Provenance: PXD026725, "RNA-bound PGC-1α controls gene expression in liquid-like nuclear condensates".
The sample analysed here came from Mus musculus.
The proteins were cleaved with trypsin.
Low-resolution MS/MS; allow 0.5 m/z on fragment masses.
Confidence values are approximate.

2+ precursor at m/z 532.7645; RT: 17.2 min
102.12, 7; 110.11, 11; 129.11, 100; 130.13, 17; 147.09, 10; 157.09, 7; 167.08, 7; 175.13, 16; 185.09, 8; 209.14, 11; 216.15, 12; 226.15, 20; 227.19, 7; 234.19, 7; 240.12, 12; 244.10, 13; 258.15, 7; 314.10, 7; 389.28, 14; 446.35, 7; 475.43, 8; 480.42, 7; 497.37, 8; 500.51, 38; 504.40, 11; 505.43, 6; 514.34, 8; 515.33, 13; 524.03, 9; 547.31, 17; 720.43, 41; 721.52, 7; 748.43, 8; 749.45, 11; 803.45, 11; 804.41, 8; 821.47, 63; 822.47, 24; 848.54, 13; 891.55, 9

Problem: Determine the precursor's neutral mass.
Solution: 1063.514 Da, found by subtracting 1.00728 from the m/z and multiplying the difference by 2.

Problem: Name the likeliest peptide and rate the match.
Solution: {"DKTSEDTIR": "firm"}

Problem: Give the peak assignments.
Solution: 175.13 -> y1+, 389.28 -> y3+, 504.40 -> y4+, 720.43 -> y6+, 821.47 -> y7+, 475.43 -> y8++, 244.10 -> b2+, 157.09 -> y1-H2O+, 803.45 -> y7-H2O+, 226.15 -> b2-H2O+, 216.15 -> a2+, 524.03 -> prec-H2O++, 721.52 -> y6+ iso1, 822.47 -> y7+ iso1

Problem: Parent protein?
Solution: Ribosome-recycling factor, mitochondrial (Mrrf, Q9D6S7), residues 224 to 232.

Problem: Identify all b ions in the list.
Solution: b2.